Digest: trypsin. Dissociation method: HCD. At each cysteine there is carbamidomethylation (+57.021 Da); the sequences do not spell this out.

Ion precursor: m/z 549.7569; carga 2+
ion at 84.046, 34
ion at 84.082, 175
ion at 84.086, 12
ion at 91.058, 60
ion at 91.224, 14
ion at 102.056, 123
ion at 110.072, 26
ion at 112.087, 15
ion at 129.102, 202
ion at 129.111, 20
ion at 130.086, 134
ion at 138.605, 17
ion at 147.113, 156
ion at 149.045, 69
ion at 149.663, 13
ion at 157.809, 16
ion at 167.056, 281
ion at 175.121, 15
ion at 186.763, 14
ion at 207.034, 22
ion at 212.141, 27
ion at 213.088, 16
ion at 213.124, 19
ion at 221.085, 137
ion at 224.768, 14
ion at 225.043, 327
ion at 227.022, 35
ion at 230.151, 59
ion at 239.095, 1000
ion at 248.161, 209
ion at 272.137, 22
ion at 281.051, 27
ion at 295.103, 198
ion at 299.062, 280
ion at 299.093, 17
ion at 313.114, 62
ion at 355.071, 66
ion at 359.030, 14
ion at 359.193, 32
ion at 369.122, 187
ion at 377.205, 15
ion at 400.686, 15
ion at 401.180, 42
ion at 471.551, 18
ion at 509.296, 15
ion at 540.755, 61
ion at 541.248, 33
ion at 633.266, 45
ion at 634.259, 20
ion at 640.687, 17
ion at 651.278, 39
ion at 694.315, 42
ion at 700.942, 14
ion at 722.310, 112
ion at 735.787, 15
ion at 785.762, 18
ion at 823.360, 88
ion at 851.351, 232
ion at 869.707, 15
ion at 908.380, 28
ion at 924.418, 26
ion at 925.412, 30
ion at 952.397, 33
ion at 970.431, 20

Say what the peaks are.
m/z 84.046: E-H2O immonium
m/z 84.082: K-NH3 immonium
m/z 102.056: E immonium
m/z 112.087: R-NH3 immonium
m/z 129.102: y1-H2O
m/z 129.111: a1
m/z 130.086: y1-NH3
m/z 147.113: y1
m/z 230.151: y2-H2O
m/z 248.161: y2
m/z 272.137: b2
m/z 359.193: y3-H2O
m/z 377.205: y3
m/z 401.180: b3
m/z 540.755: precursor-H2O++
m/z 541.248: precursor-NH3++
m/z 633.266: b5-H2O
m/z 634.259: b5-NH3
m/z 651.278: b5
m/z 694.315: a6
m/z 722.310: b6
m/z 823.360: a7
m/z 851.351: b7
m/z 952.397: b8

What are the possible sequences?
  RDEYSAETK - 99%

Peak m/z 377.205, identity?
The annotation at m/z 377.205 is y3, which stands for the last 3 residues (ETK), charge 1+.

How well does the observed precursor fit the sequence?
Theoretical m/z 549.7567; mass error +0.3 ppm.

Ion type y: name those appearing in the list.
y1, y2 and y3.

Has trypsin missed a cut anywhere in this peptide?
Count: 1. Location: after R1.